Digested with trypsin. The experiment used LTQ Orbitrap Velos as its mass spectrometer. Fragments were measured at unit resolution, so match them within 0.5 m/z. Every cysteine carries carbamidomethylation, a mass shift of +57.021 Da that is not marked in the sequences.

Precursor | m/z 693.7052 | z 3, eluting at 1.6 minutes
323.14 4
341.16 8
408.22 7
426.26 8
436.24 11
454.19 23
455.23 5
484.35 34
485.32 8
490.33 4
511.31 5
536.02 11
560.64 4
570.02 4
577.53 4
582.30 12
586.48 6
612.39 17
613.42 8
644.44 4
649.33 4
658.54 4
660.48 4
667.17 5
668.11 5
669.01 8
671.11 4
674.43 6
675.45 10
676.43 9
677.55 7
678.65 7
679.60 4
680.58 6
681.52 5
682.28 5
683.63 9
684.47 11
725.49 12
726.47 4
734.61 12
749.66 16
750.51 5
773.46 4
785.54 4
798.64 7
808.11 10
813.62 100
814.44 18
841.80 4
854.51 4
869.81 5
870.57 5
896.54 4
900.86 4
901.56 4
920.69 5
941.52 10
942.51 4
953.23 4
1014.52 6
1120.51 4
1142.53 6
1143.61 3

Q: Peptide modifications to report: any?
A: Yes, this peptide has cyclisation to pyroglutamate on the N-terminus.

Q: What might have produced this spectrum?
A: [-17.0265]-QQTIGALQDTVSELQPVLR (confidence 0.99)

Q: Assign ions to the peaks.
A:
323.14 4 b3-18
341.16 8 b3
408.22 7 ?
426.26 8 a4
436.24 11 b4-18
454.19 23 b4
455.23 5 b4 M+1
484.35 34 y4
485.32 8 y4 M+1
490.33 4 ?
511.31 5 b5
536.02 11 ?
560.64 4 ?
570.02 4 ?
577.53 4 ?
582.30 12 b6
586.48 6 ?
612.39 17 y5
613.42 8 ?
644.44 4 ?
649.33 4 ?
658.54 4 ?
660.48 4 ?
667.17 5 ?
668.11 5 ?
669.01 8 ?
671.11 4 ?
674.43 6 ?
675.45 10 ?
676.43 9 ?
677.55 7 ?
678.65 7 ?
679.60 4 ?
680.58 6 ?
681.52 5 ?
682.28 5 ?
683.63 9 ?
684.47 11 ?
725.49 12 y6
726.47 4 y6 M+1
734.61 12 b14^2+
749.66 16 y13^2+
750.51 5 ?
773.46 4 ?
785.54 4 ?
798.64 7 ?
808.11 10 ?
813.62 100 y15^2+
814.44 18 ?
841.80 4 ?
854.51 4 y7
869.81 5 ?
870.57 5 ?
896.54 4 b17^2+
900.86 4 ?
901.56 4 ?
920.69 5 y17^2+
941.52 10 y8
942.51 4 y8 M+1
953.23 4 ?
1014.52 6 ?
1120.51 4 ?
1142.53 6 ?
1143.61 3 ?

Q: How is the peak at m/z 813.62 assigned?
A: m/z 813.62 is y15^2+: the last 15 residues (GALQDTVSELQPVLR), charge 2+.

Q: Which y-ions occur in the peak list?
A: y4, y5, y6, y7, y8, y13, y15 and y17.

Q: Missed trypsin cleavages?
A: Zero missed sites.